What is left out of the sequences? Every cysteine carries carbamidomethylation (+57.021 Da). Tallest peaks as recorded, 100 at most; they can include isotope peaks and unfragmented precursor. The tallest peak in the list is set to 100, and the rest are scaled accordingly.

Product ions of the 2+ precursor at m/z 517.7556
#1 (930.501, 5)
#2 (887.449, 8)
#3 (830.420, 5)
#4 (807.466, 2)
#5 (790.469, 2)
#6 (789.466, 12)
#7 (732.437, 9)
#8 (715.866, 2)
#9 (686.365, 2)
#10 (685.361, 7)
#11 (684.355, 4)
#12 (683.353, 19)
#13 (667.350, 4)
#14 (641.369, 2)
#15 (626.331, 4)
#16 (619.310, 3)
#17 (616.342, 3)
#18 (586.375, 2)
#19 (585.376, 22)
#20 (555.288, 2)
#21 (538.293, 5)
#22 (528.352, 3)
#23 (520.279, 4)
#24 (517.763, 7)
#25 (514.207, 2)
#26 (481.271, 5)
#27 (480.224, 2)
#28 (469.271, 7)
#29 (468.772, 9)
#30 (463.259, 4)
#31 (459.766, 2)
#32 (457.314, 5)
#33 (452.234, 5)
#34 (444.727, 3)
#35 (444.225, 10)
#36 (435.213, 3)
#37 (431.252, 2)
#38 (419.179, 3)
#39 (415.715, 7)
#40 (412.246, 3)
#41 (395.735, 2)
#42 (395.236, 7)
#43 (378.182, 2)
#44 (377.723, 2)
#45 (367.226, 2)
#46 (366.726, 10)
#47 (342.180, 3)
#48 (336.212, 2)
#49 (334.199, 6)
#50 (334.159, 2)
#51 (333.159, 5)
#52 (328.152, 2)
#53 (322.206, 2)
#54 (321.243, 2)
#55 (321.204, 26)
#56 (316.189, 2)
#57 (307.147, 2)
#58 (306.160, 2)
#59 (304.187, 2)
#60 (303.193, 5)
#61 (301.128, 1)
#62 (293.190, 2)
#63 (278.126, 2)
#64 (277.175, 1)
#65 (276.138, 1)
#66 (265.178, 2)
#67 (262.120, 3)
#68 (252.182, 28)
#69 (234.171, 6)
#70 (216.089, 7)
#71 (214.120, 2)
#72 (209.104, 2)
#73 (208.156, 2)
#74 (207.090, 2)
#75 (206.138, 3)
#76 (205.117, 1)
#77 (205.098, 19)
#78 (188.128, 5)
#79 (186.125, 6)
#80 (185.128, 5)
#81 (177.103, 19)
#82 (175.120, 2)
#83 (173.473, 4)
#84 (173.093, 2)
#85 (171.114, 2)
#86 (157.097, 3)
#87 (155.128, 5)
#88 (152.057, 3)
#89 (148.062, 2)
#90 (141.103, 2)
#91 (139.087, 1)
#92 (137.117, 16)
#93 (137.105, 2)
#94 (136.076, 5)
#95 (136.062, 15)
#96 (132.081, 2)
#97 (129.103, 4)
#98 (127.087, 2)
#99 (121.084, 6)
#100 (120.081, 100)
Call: FGFGAK(+8.01)S(+79.97)PK(+8.01)
ID confidence: almost certain
Molecular formula: C33[13C]12H68N7[15N]4O14P | Calculated monoisotopic mass: 1033.4969 Da | Intensity explained: 74% | Cleavages seen: 8 of 8 | Protein's organism: Homo sapiens | Neutral mass: 1033.497 Da | Stretches of unproven order: none
Peak annotations: 120.08 = imm. F; 121.08 = imm. F M+1; 137.12 = y1-18; 155.13 = y1; 177.10 = a2; 205.10 = b2; 208.16 = internal AK(+8.01); 234.17 = y2-18; 252.18 = y2; 262.12 = internal GFG; 265.18 = internal GAK(+8.01); 276.14 = internal FGA; 293.19 = y6-98^2; 321.20 = y3-98; 322.21 = y3-98 M+1; 333.16 = internal GFGA; 334.16 = internal GFGA M+1; 342.18 = y6^2; 366.73 = y7-98^2; 367.23 = y7-98^2 M+1; 395.24 = y8-98^2; 395.74 = y8-98^2 M+1; 412.25 = internal FGAK(+8.01); 415.72 = y7^2; 419.18 = y3; 435.21 = y8-18^2; 444.23 = y8^2; 444.73 = y8^2 M+1; 452.23 = a5; 457.31 = y4-98; 468.77 = precursor-98^2; 469.27 = precursor-98^2 M+1; 480.22 = b5; 517.76 = precursor^2; 528.35 = y5-98; 555.29 = y4; 585.38 = y6-98; 586.38 = y6-98 M+1; 616.34 = b6; 626.33 = y5; 683.35 = y6; 684.36 = y6 M+1; 685.36 = b7-98; 686.37 = b7-98 M+1; 732.44 = y7-98; 789.47 = y8-98; 790.47 = y8-98 M+1; 830.42 = y7; 887.45 = y8

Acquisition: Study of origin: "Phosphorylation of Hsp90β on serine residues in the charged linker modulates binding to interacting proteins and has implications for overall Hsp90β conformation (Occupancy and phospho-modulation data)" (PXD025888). Derived from Homo sapiens. The instrument used was Orbitrap Fusion.